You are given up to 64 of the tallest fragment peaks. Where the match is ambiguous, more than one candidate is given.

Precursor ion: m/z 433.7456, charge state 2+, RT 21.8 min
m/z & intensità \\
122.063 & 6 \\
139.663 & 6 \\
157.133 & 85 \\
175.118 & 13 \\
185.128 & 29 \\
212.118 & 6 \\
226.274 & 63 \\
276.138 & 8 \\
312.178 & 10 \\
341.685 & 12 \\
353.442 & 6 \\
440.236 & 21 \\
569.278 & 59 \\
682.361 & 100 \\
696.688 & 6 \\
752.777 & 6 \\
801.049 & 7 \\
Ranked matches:
1) AIIEQHR	99%
Modifications: none; Calculated mass: 865.4770 Da; Order not fixed by the main ion series: A1-I2
Fragment ions:
mz,ion
175.118,y1
312.178,y2
440.236,y3
569.278,y4
682.361,y5
341.685,y5(2+)
185.128,b2
276.138,y4-18(2+)
157.133,a2

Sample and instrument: Species in the dataset: Synechocystis sp. PCC 6803 and Chlamydomonas reinhardtii. Experimental condition: extract: co-immunoprecipitation eluate, in-gel trypsin digest. Cleavage enzyme: trypsin. The peptide ions were fragmented by HCD.